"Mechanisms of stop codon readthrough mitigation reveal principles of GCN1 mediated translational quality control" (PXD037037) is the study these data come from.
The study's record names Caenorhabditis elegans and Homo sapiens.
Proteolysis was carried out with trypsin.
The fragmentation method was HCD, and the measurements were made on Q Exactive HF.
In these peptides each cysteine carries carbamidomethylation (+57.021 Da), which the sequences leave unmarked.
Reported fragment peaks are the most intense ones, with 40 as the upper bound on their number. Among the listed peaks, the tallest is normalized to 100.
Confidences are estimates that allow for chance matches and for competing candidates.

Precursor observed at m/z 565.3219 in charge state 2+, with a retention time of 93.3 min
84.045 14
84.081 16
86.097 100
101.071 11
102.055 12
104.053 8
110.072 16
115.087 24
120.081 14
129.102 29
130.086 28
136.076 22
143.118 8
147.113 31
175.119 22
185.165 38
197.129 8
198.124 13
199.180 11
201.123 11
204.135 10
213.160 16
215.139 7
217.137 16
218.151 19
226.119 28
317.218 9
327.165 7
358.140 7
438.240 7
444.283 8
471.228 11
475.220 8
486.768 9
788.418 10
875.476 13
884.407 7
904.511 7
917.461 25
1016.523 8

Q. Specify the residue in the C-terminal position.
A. Lysine [K].

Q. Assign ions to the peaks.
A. 84.045: immonium E-H2O; 84.081: immonium K-NH3; 86.097: immonium L/I; 101.071: immonium Q; 102.055: immonium E; 104.053: immonium M; 129.102: y1-H2O; 130.086: y1-NH3; 147.113: y1; 198.124: a2; 201.123: y2-NH3; 218.151: y2; 226.119: b2; 317.218: y3; 327.165: b3; 475.220: int. TMEL; 904.511: y8

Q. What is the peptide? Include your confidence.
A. PQTMELLVAK
How sure: confident, 99%

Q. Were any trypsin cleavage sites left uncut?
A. The peptide contains none.